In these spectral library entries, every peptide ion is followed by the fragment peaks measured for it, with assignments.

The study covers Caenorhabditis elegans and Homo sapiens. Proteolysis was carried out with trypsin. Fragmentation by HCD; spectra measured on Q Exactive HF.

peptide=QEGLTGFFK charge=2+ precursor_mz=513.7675
72.081	99	?
74.061	31	Imm-T
84.045	213	Imm-E-H2O
84.081	168	Imm-K-NH3
86.097	999	Imm-L/I
101.071	117	a1
102.055	64	Imm-E
110.072	41	?
120.081	627	Imm-F
129.066	75	?
129.102	269	y1-H2O
130.087	222	y1-NH3
136.076	348	?
141.103	52	?
143.118	219	internal-GL-CO
147.113	428	y1
159.077	36	internal-TG
167.081	83	?
169.097	82	?
171.113	66	internal-GL
175.119	36	?
183.149	38	?
187.108	32	?
195.077	140	?
201.124	49	?
204.135	39	?
211.145	32	?
212.103	135	?
213.087	101	?
218.151	33	?
223.071	31	?
228.134	33	?
230.114	125	a2
235.145	34	?
240.097	98	b2-H2O
241.082	144	b2-NH3
249.160	157	?
258.110	48	b2
267.149	36	?
272.161	43	internal-GLT
276.171	75	y2-H2O
277.155	90	y2-NH3
294.182	319	y2
297.120	51	b3-H2O
298.104	33	b3-NH3
306.145	129	internal-TGF
365.183	40	?
374.209	35	?
382.208	34	?
383.192	78	?
417.213	64	?
441.250	69	y3
448.256	41	?
498.272	168	y4
504.762	172	parent-H2O++
550.268	33	?
568.278	87	b6-H2O
599.320	334	y5
652.369	41	?
658.781	46	?
687.343	87	?
715.339	102	b7-H2O
751.433	61	?
769.425	145	y7
Confidence: 99%